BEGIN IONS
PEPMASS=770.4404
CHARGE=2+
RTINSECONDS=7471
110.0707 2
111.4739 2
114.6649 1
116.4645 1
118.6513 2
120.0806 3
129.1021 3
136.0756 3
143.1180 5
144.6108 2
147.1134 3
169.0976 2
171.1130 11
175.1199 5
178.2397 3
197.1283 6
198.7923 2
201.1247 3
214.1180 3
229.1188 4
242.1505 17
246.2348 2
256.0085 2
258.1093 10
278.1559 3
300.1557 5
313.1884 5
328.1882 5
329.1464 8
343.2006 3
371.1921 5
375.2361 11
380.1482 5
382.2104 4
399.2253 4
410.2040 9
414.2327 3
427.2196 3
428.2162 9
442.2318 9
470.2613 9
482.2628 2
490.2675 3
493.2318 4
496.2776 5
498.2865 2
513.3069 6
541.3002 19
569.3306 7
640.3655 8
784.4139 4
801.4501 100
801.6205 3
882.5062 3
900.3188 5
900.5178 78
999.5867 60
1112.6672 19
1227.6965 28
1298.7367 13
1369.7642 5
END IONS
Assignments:
* 175.1199 = y1 +R
* 375.2361 = y3 +TV
* 490.2675 = y4 +D
* 801.4501 = y7 +PTI
* 900.5178 = y8 +V
* 999.5867 = y9 +V
* 1112.6672 = y10 +L
* 1227.6965 = y11 +D
* 1298.7367 = y12 +A
* 1369.7642 = y13 +A
* 171.1130 = b2 +VA
* 242.1505 = b3 +A
* 313.1884 = b4 +A
* 428.2162 = b5 +D
* 541.3002 = b6 +L
* 640.3655 = b7 +V
* 882.5062 = y8-H2O
* 410.2040 = b5-H2O
* 143.1180 = a2
* 513.3069 = a6
* 197.1283 = int. VP
* 201.1247 = int. TV
* 214.1180 = int. AAA
* 229.1188 = int. DL
* 258.1093 = int. AAD
* 300.1557 = int. ADL
* 328.1882 = int. DLV
* 329.1464 = int. AAAD
* 371.1921 = int. AADL
* 399.2253 = int. ADLV
* 427.2196 = int. PTID
Assignment: VAAADLVVPTIDTVR
Conf.: 99%
Elemental formula: C68H118N18O22
Precursor mass error: -0.4 ppm
Share of listed intensity explained: 82%
Bond coverage: 10 of 14
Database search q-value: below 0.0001
Order not shown by the fragments: V1-A2, P9-I11, T13-V14

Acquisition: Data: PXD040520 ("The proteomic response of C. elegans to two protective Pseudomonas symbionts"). Material from Caenorhabditis elegans was analysed. Conditions of this sample: material: whole body; genotype: wild type; treatment: Pseudomonas lurida MYb11; time: 12 h post L4 (young adult); medium: peptone-free medium plates. The proteins were cleaved with trypsin. Instrument: Orbitrap Fusion Lumos (fragmentation by HCD).